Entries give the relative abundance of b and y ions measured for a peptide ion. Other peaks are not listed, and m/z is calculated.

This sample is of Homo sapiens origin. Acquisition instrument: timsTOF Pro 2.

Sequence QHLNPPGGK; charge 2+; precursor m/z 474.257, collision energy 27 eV
261.156   6 (y3)
455.261   100 (y5)
493.252   38 (b4)
569.304   76 (y6)
682.388   78 (y7)
819.447   53 (y8)

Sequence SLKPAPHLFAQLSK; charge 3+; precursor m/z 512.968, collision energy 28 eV
249.158   54 (b5²⁺)
366.214   66 (b7²⁺)
497.308   34 (b5)
520.798   100 (y9²⁺)
531.808   55 (b10²⁺)
546.325   39 (y5)
604.843   39 (y11²⁺)
668.890   55 (y12²⁺)
693.393   41 (y6)
731.420   52 (b7)
806.477   46 (y7)
943.536   26 (y8)
1040.589   25 (y9)

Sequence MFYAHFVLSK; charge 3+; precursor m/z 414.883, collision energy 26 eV
234.145   100 (y2)
347.229   84 (y3)
401.235   96 (y7²⁺)
446.297   52 (y4)
482.766   84 (y8²⁺)
556.300   82 (y9²⁺)
593.366   52 (y5)

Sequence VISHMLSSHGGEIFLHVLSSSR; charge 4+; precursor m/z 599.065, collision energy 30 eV
349.183   75 (y3)
393.217   97 (y7²⁺)
436.215   57 (y4)
437.251   100 (b4)
618.296   57 (b12²⁺)
648.367   8 (y6)
674.838   55 (b13²⁺)
701.378   64 (y13²⁺)
768.407   57 (b7)
785.426   24 (y7)
856.939   54 (y16²⁺)
898.510   37 (y8)
979.519   59 (b18²⁺)
1158.663   80 (y10)

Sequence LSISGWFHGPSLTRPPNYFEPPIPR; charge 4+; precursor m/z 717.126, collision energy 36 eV
201.123   100 (b2)
385.256   64 (y3)
579.361   63 (y5)
708.404   48 (y6)
892.478   63 (y15²⁺)
941.005   62 (y16²⁺)
969.515   69 (y17²⁺)
1038.045   66 (y18²⁺)
1276.645   48 (y22²⁺)
1326.684   8 (y11)

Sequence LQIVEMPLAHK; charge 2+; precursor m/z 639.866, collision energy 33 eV
242.150   55 (b2)
355.234   40 (b3)
454.302   46 (b4)
565.346   19 (y5)
583.345   31 (b5)
696.386   100 (y6)
811.438   44 (b7)
825.429   57 (y7)
924.497   48 (y8)
924.522   49 (b8)
1037.581   31 (y9)